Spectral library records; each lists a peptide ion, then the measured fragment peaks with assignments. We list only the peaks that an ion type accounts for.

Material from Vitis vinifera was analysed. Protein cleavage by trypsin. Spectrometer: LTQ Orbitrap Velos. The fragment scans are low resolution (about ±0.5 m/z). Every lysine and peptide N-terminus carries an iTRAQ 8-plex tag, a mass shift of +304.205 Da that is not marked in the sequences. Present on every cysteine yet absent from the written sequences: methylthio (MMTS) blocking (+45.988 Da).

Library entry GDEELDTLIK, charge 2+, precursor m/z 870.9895
- 451.34 -- 367 <y1>
- 477.21 -- 459 <b2>
- 564.47 -- 173 <y2>
- 606.40 -- 114 <b3>
- 677.54 -- 78 <y3>
- 735.39 -- 259 <b4>
- 778.59 -- 737 <y4>
- 848.49 -- 187 <b5>
- 861.88 -- 633 <parent-H2O++>
- 893.61 -- 139 <y5>
- 963.54 -- 842 <b6>
- 1006.63 -- 252 <y6>
- 1036.51 -- 73 <a7>
- 1046.50 -- 543 <b7-H2O>
- 1064.53 -- 809 <b7>
- 1135.80 -- 119 <y7>
- 1149.60 -- 155 <a8>
- 1159.62 -- 519 <b8-H2O>
- 1177.58 -- 705 <b8>
- 1246.79 -- 68 <y8-H2O>
- 1264.76 -- 500 <y8>
- 1290.70 -- 999 <b9>
- 1379.89 -- 80 <y9>
How sure: 0.99